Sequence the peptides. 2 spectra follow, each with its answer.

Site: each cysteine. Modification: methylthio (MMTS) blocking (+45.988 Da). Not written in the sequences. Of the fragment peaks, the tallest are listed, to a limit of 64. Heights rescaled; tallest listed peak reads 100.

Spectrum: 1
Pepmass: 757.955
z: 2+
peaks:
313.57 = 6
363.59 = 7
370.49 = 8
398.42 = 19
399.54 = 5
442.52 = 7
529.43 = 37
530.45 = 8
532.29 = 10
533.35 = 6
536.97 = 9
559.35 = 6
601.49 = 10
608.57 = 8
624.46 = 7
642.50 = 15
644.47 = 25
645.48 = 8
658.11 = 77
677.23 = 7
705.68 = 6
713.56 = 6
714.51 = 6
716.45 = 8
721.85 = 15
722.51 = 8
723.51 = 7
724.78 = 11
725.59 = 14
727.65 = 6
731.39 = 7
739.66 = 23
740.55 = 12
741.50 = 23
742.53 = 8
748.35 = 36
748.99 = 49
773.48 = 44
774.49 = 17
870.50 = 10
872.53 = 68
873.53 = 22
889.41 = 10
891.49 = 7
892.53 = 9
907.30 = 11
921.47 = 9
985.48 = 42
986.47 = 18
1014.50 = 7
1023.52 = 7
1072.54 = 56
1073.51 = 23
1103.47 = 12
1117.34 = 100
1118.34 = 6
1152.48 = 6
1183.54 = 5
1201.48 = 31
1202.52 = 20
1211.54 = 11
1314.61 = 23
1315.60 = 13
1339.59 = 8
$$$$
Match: AKLESLVEDLIKR as its M+1 isotope
Estimated probability: 99%
Runners-up: none found
Peaks accounted for:
  398.42 y3-H2O
  399.54 y3-H2O M+1
  442.52 b4
  529.43 y4
  530.45 y4 M+1
  536.97 y9 2+
  601.49 y10 2+
  624.46 b6-H2O
  642.50 b6
  644.47 y5
  645.48 y5 M+1
  658.11 y11 2+
  721.85 y12 2+
  741.50 b7
  742.53 b7 M+1
  748.35 prec-H2O 2+
  773.48 y6
  774.49 y6 M+1
  870.50 b8
  872.53 y7
  873.53 y7 M+1
  985.48 y8 or b9
  1072.54 y9
  1073.51 y9 M+1
  1201.48 y10
  1202.52 y10 M+1
  1211.54 b11
  1314.61 y11
  1315.60 y11 M+1

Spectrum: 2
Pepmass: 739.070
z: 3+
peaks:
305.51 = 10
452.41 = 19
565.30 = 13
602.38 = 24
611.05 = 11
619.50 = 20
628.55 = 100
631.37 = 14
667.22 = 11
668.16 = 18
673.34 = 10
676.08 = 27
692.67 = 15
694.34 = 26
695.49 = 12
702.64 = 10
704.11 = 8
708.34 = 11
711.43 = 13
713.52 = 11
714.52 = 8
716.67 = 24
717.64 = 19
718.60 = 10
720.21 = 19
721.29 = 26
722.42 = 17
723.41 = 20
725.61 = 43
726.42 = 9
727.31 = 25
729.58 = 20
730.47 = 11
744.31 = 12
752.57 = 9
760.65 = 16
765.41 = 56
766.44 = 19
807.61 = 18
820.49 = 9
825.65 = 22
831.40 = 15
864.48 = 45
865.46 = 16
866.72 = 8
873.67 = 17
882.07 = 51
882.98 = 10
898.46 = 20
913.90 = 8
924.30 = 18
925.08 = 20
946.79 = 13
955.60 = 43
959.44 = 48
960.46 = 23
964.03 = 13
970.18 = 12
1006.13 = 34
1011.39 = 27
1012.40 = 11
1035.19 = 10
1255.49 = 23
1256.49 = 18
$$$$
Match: KIQNFLSQPFFVAEIFTGK as its M+1 isotope
Estimated probability: 99%
Runners-up: none found
Peaks accounted for:
  452.41 y4
  565.30 y5
  602.38 b10 2+
  628.55 y11 2+
  631.37 b5
  676.08 b11 2+
  692.67 y12 2+
  694.34 y6
  695.49 y6 M+1
  725.61 b12 2+
  744.31 b6
  765.41 y7
  766.44 y7 M+1
  825.65 b14 2+
  831.40 b7
  864.48 y8
  865.46 y8 M+1
  882.07 b15 2+
  955.60 b16 2+
  959.44 b8
  960.46 b8 M+1
  1006.13 b17 2+
  1011.39 y9
  1012.40 y9 M+1
  1255.49 y11
  1256.49 y11 M+1

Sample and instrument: Protease: trypsin. Instrument = LTQ Orbitrap Velos. MS2 resolution: low (0.5 m/z tolerance).